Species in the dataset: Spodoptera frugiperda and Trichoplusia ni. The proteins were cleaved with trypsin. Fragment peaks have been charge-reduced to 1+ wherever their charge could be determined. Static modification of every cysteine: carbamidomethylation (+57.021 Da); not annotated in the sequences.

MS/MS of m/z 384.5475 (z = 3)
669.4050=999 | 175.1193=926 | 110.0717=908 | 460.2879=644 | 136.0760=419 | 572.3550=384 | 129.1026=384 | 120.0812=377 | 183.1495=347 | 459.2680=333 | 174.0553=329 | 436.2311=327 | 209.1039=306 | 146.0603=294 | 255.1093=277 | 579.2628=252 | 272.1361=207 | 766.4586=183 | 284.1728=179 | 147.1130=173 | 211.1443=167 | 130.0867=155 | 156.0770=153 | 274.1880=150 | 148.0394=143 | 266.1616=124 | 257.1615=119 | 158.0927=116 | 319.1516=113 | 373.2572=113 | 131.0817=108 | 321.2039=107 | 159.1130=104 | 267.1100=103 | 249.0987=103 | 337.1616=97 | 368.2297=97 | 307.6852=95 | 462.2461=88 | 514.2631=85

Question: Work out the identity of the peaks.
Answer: 175.12 = y1 | 110.07 = imm(H) | 460.29 = y4 | 209.10 = b2 | 579.26 = b6 | 274.19 = y2 | 257.16 = y2-17 | 158.09 = y1-17 | 319.15 = b3-18 | 373.26 = y3 | 337.16 = b3

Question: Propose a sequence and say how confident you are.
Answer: HAQANGLSVVR (99%)

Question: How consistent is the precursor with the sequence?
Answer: We calculate m/z 384.5475, so the error is 0.0 ppm.

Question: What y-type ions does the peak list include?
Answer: y1, y2, y3 and y4.

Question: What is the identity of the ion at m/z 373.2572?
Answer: The peak at m/z 373.2572 is y3: the last 3 residues (VVR), charge 1+.